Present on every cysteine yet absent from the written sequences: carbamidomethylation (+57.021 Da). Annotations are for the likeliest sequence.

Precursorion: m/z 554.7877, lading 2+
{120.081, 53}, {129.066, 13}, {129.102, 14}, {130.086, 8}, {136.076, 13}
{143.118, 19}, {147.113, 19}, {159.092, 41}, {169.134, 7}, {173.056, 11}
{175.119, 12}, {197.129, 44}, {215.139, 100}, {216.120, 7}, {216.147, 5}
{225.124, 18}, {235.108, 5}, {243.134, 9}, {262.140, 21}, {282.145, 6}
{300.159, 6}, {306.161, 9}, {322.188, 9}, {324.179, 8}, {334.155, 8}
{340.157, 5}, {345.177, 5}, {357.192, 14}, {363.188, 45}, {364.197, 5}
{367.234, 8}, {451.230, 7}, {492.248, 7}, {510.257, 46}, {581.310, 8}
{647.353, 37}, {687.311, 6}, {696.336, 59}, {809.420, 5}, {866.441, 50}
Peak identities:
147.113 y1 +K
262.140 y2 +D
363.188 y3 +T
510.257 y4 +F
696.336 y5 +W
809.420 y6 +L
866.441 y7 +G
243.134 b2 +EI
300.159 b3 +G
129.102 y1-H2O
130.086 y1-NH3
345.177 y3-H2O
492.248 y4-H2O
340.157 y5-NH3²⁺
225.124 b2-H2O
282.145 b3-H2O
581.310 b5-H2O
215.139 a2
306.161 internal WF-CO
334.155 internal WF
357.192 internal GLW
120.081 imm F
159.092 imm W
Proposed sequence: EIGLWFTDK
Assignment confidence: 0.99
Modifications: none; Theoretical neutral mass: 1107.5601 Da; Precursor mass error: +0.7 ppm; Share of listed intensity explained: 72%; Bond coverage: 7 of 8; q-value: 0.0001; From protein: Nucleoside diphosphate kinase (100101186, Q1HPI5); Organism: Bombyx mori; Stretches of unproven order: E1-I2

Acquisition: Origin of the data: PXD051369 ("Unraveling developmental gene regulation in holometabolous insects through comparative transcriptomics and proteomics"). The sample material stems from Bombyx mori. The sample: material: whole animal; time: egg, freshly laid (white); stage: egg. The peptides come from proteins digested with trypsin. Data were collected with HCD fragmentation on Orbitrap Exploris 480.